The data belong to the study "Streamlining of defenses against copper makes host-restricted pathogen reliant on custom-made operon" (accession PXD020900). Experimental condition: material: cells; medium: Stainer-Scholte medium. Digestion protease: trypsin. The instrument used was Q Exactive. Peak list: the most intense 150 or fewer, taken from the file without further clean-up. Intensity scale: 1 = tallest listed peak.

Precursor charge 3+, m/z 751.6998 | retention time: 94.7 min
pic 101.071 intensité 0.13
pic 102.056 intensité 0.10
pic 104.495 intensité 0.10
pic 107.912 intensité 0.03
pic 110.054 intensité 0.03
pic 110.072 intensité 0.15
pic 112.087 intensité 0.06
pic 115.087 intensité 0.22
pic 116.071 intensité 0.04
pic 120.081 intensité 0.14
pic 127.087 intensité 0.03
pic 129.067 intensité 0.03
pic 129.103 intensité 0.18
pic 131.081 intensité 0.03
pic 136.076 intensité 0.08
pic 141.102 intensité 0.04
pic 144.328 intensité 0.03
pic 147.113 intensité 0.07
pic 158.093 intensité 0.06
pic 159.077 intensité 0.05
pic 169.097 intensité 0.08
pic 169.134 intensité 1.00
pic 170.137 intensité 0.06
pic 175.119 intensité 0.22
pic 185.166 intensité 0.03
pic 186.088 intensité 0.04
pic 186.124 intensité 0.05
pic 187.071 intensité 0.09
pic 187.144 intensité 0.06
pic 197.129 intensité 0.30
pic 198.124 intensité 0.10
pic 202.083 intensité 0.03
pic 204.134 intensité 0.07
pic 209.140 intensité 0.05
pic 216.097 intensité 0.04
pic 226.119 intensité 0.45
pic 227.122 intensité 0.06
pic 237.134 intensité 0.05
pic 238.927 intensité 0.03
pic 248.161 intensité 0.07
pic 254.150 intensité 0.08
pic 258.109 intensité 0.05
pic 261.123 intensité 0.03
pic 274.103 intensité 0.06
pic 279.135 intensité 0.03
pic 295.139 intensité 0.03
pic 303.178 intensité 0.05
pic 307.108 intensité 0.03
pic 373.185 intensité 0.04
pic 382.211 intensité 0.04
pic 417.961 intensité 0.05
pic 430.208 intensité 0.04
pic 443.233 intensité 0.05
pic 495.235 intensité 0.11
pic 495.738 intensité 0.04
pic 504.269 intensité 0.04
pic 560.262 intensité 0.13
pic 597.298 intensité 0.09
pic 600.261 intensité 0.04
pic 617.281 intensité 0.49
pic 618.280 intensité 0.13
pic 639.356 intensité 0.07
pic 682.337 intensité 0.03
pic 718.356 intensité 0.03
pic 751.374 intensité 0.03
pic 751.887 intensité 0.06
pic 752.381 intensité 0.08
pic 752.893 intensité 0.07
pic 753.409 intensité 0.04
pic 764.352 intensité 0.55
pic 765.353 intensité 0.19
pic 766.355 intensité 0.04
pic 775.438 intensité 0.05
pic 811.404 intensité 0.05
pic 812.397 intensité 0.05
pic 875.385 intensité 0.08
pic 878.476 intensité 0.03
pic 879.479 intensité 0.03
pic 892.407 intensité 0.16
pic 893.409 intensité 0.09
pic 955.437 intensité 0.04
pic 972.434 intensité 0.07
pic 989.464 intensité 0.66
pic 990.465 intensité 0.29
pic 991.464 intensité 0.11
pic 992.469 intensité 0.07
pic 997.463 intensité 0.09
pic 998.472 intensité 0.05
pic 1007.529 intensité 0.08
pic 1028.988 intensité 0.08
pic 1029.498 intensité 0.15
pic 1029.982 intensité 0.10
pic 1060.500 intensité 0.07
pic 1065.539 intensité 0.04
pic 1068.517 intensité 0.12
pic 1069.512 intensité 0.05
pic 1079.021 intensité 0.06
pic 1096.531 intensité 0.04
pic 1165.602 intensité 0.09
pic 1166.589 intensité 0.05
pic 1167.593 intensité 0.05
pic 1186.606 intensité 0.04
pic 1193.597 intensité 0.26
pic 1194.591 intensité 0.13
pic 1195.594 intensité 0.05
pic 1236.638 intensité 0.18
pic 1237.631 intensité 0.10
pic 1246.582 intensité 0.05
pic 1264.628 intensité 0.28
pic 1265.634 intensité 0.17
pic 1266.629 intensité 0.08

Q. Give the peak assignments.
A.
175.119 → y1+
303.178 → y2+
560.262 → y4+
617.281 → y5+
764.352 → y6+
892.407 → y7+
989.464 → y8+
495.235 → y8++
1060.500 → y9+
1028.988 → y19++
197.129 → b2+
254.150 → b3+
382.211 → b4+
639.356 → b6+
878.476 → b9+
1007.529 → b10+
504.269 → b10++
1193.597 → b12+
597.298 → b12++
1264.628 → b13+
158.093 → y1-NH3+
600.261 → y5-NH3+
875.385 → y7-NH3+
972.434 → y8-NH3+
169.134 → a2+
1165.602 → a12+
1236.638 → a13+
141.102 → int(PA-CO)
159.077 → int(EG-CO)
169.097 → int(PA)
186.088 → int(GQ)
187.071 → int(EG)
198.124 → int(PQ-CO)
226.119 → int(PQ)
258.109 → int(AEG)
373.185 → int(PQF)
430.208 → int(PQFG)
443.233 → int(GQTR)
101.071 → imm Q
102.056 → imm E
112.087 → imm R-NH3
120.081 → imm F
170.137 → a2+ isotope
227.122 → int(PQ) isotope
495.738 → y8++ isotope
618.280 → y5+ isotope
765.353 → y6+ isotope
766.355 → y6+ 2nd isotope
879.479 → b9+ isotope
893.409 → y7+ isotope
990.465 → y8+ isotope
991.464 → y8+ 2nd isotope
992.469 → y8+ 3rd isotope
1029.498 → y19++ isotope
1194.591 → b12+ isotope
1195.594 → b12+ 2nd isotope
1237.631 → a13+ isotope
1265.634 → b13+ isotope
1266.629 → b13+ 2nd isotope

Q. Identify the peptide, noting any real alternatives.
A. PVGQTRPAAEGEAPQFGPC(+57.02)QR
Match confidence: almost certain

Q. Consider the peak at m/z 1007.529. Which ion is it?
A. The identity of the m/z 1007.529 peak is b10+: the first 10 residues (PVGQTRPAAE), charge 1+.